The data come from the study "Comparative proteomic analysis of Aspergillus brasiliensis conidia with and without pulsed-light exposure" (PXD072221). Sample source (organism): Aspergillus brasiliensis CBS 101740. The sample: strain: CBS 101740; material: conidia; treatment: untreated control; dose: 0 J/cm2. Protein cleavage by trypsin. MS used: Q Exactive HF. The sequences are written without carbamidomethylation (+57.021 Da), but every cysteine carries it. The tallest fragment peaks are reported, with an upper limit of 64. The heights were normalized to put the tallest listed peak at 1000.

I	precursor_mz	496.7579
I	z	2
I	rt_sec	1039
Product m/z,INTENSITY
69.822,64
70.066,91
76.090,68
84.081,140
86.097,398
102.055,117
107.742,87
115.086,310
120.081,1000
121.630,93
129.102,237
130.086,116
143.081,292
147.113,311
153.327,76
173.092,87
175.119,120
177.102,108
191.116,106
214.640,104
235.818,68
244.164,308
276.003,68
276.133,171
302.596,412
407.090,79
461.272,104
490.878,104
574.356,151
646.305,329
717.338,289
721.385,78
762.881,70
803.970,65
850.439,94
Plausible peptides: {"AAEM[Oxidation]LNSIK": "99%"}
Modified residues: oxidation on M4
Formula: C41H73N11O15S
Monoisotopic mass: 991.5008 Da
Precursor error: +0.4 ppm
Cleavages seen: 5 of 8
Protein: Eukaryotic translation initiation factor 3 subunit C (NIP1, A0A1L9UYV2)
Protein positions: 683-691
Organism: Aspergillus brasiliensis
Observed mass: 991.501 Da
Order not shown by the fragments: N6-I8
Fragment matches:
- 84.081: imm K-NH3
- 86.097: imm L/I
- 102.055: imm E
- 115.086: a2
- 129.102: y1-H2O
- 130.086: y1-NH3
- 143.081: b2
- 147.113: y1
- 461.272: y4
- 574.356: y5
- 721.385: y6
- 850.439: y7